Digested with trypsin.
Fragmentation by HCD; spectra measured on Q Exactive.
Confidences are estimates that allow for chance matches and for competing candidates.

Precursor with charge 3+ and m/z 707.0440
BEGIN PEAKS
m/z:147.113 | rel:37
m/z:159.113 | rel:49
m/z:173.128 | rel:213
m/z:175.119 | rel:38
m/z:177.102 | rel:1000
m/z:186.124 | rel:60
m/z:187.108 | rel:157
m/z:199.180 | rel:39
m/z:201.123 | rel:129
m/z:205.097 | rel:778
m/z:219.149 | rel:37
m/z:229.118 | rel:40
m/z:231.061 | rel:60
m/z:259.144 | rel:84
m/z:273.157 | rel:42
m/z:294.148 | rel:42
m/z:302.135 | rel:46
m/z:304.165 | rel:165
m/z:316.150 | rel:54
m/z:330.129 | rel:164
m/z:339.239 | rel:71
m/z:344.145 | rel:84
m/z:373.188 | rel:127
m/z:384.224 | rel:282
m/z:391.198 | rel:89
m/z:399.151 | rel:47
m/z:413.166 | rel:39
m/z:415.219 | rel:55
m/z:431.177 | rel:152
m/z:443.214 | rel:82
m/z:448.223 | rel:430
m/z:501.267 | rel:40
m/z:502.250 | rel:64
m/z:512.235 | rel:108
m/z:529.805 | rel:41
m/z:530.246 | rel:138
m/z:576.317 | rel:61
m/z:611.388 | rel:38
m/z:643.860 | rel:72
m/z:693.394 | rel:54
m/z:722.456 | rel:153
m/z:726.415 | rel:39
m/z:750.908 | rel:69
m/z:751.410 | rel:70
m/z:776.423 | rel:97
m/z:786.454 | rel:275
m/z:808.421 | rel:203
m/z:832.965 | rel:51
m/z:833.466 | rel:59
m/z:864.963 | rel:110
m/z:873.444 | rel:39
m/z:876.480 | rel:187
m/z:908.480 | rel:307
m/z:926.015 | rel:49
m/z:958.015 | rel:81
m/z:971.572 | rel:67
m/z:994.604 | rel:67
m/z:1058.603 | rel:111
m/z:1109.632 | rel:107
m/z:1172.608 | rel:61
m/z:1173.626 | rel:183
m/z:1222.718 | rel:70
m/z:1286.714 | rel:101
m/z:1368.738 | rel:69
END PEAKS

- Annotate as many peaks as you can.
  147.113	y1
159.113	int(VS-CO)
173.128	int(SI-CO)
177.102	a2
186.124	int(GK)
187.108	int(VS)
201.123	int(SI)
205.097	b2
229.118	int(ID)
231.061	int(DD)
273.157	int(SGK)
294.148	y2
304.165	b3
316.150	int(SID)
330.129	int(DDV)
339.239	int(KPL)
344.145	int(IDD)
373.188	b4-H2O
384.224	y4-CH4SO
391.198	b4
415.219	int(VSID)
431.177	int(SIDD)
443.214	int(IDDV)
448.223	y4
529.805	y10^2
576.317	y5
643.860	y12^2
693.394	y13^2
722.456	y7-CH4SO
750.908	y14^2
751.410	y14^2 M+1
776.423	y15-CH4SO^2
786.454	y7
808.421	y15^2
832.965	y16-CH4SO^2
833.466	y16-CH4SO^2 M+1
864.963	y16^2
876.480	y17-CH4SO^2
908.480	y17^2
926.015	y18-CH4SO^2
958.015	y18^2
971.572	y9
994.604	y10-CH4SO
1058.603	y10
1109.632	y11-CH4SO
1173.626	y11
1222.718	y12-CH4SO
1286.714	y12

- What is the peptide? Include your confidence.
  GFVSIDDVIDSGKPLKPGM[Oxidation]K - 99%

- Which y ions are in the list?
  y1, y2, y4, y5, y7, y9, y10, y11, y12, y13, y14, y15, y16, y17 and y18.

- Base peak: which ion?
  m/z 177.102 is identified as a2, representing the first 2 residues (GF), charge 1+, minus CO.

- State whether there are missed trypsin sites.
  Count: 0.

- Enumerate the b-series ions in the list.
  b2, b3 and b4.